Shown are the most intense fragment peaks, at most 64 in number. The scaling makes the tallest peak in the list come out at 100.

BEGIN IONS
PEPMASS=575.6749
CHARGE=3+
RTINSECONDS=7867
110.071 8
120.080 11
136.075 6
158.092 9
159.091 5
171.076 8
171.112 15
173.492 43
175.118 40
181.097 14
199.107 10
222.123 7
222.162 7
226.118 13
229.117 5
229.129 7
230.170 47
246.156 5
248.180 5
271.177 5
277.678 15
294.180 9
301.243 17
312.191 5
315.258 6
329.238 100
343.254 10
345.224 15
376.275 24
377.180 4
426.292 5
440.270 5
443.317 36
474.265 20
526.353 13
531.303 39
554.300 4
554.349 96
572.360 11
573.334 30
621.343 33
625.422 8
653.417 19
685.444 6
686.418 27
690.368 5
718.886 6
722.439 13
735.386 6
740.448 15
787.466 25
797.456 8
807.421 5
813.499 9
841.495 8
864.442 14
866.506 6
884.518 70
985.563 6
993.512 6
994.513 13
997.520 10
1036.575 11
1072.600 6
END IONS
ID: [TMT6plex]-VPQVSTPTLVEVAR [very strong]
Modifications: a TMT 6/10/11-plex tag on the N-terminus
Chemical formula: C74[13C]4H134N19[15N]O23
Precursor mass error: -0.4 ppm
Bond coverage: 13 of 13
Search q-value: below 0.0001
Neutral mass: 1724.003 Da
Peak assignments:
329.238: b1
554.349: b3
884.518: y8
230.170: tag ion
175.118: y1
573.334: y5
686.418: y6
787.466: y7
474.265: y4
653.417: b4
301.243: a1
171.112: internal VA
345.224: y3
740.448: b5
181.097: internal TP-H2O
226.118: internal PQ
722.439: b5-H2O
526.353: a3
199.107: internal TP
158.092: y1-NH3
813.499: a6
294.180: internal PTL-H2O
841.495: b6
625.422: a4
229.129: y2-NH3
985.563: y9
866.506: y8-H2O
1072.600: y10
246.156: y2
312.191: internal PTL
229.117: internal VE
426.292: b2
Probable co-eluting peptide: [TMT6plex]-LYDWGLR/2 at m/z 576.32, with y4 531.303, b3 621.343, b4 807.421, b5 864.442

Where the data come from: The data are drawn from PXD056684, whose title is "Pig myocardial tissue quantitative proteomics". Source species: Sus scrofa domesticus. The enzyme used for digestion was trypsin. Setup: Orbitrap Fusion, HCD.